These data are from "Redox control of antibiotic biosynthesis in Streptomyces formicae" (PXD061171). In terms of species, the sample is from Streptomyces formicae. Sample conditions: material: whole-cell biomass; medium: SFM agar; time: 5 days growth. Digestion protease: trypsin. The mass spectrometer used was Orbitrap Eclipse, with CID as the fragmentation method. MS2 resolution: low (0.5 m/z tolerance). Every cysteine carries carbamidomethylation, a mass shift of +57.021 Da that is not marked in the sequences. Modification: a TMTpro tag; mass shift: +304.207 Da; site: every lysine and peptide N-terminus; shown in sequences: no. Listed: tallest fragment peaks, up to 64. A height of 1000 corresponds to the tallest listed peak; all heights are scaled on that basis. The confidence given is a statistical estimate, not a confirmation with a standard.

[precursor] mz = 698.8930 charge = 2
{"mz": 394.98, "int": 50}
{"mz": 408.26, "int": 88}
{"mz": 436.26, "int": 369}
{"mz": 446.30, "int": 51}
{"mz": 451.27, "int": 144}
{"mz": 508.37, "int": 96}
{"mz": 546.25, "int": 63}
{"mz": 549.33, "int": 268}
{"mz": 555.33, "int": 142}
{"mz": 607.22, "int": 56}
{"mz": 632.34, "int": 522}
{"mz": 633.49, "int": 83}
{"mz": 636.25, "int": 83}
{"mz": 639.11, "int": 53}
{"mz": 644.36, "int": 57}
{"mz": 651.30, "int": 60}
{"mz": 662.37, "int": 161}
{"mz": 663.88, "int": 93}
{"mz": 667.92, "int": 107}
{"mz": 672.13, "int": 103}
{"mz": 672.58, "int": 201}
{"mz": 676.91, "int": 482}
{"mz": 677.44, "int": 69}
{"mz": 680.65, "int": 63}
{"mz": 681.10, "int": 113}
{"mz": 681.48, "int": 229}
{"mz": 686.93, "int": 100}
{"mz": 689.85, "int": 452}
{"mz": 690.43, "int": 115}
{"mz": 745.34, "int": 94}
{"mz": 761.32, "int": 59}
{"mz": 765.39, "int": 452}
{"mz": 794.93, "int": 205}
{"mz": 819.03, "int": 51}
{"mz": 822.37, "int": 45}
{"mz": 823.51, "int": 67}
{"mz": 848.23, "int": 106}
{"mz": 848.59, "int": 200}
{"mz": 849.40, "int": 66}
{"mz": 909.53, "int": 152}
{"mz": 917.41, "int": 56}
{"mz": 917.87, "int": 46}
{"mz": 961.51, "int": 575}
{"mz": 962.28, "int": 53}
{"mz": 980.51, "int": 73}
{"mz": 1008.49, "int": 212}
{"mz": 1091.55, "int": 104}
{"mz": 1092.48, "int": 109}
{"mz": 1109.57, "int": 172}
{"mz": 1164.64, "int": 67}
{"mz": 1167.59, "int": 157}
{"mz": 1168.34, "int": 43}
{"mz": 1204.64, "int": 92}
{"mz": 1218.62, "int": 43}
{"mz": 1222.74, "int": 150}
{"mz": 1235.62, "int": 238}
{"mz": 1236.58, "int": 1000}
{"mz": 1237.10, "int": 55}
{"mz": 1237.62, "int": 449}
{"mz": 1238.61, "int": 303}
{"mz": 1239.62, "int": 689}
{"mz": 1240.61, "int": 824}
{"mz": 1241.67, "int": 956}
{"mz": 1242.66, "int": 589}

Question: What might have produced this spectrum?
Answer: MLSESGVTLR (0.99)

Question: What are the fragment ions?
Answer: 632.34 [y6], 761.32 [y7 +E], 961.51 [y9 +LS], 436.26 [b1 +M], 549.33 [b2 +L], 636.25 [b3 +S], 765.39 [b4 +E], 909.53 [b6 +SG], 1008.49 [b7 +V], 1109.57 [b8 +T], 1222.74 [b9 +L], 1091.55 [b8-H2O], 1204.64 [b9-H2O], 408.26 [a1], 980.51 [a7], 689.85 [prec-H2O++], 633.49 [y6 iso1]